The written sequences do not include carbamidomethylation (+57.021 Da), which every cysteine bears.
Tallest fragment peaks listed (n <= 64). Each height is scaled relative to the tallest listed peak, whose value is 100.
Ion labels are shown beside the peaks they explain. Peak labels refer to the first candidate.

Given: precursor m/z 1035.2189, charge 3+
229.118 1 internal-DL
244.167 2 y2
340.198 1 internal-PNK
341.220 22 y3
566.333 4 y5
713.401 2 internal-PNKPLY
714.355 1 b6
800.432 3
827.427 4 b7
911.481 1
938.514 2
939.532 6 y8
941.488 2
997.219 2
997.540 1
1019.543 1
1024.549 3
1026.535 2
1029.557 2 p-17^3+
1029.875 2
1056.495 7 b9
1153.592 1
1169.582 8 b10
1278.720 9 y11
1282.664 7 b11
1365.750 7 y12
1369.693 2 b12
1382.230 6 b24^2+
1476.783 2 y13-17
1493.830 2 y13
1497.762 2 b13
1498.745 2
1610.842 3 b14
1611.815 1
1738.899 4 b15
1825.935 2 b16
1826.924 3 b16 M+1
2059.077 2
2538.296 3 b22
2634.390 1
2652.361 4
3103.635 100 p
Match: DRAEELINDLLSQIQSPNKPLYPQPPK
P(correct): 99%
Formula: C138H223N37O44
Precursor mass error: -0.0 ppm
Intensity explained: 88%
Cleavages seen: 14 of 26
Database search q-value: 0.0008
Source protein: transketolase (tktb, Q6PHI8)
Species: Danio rerio
Observed mass: 3102.635 Da

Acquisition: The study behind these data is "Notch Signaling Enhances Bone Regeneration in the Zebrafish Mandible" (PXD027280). The specimen is from Danio rerio. The study asks how Notch signaling affects bone regeneration after mandibular injury in zebrafish, using pharmacological Notch inhibition and conditional transgenic Notch stimulation. Proteomics of the regenerating mandible tissue was used to examine how Notch shapes the metabolic landscape of the callus. Sample conditions: material: regenerating mandible tissue. Protease used: trypsin. These spectra were measured on Q Exactive HF. The software merged each recognised isotope cluster into one peak at charge 1.